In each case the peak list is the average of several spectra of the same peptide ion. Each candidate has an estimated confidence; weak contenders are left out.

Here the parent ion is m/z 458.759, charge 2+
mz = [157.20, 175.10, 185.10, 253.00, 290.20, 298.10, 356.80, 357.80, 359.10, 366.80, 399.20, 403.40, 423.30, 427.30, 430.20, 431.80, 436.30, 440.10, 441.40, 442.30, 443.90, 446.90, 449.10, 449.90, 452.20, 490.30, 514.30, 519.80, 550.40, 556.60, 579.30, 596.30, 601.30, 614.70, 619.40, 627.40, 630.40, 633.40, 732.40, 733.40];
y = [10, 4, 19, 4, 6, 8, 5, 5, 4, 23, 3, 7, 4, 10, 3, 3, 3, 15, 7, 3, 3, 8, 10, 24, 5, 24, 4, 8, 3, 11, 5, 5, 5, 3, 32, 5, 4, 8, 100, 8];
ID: AILESLDR
Probability correct: 99%
Alternatives: n/a
Mods: none
Matched intensity: 70%
Assigned peaks: 157.20 a2, 175.10 y1, 185.10 b2, 290.20 y2, 298.10 b3, 366.80 y6++, 403.40 y3, 423.30 y7++, 427.30 b4, 449.90 precursor-H2O++, 490.30 y4, 514.30 b5, 601.30 y5-H2O, 619.40 y5, 627.40 b6, 732.40 y6, 733.40 y6 iso1

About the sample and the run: Source species: Schizosaccharomyces pombe. Precursors were fragmented using CID. Fragment tolerance: 0.5 m/z.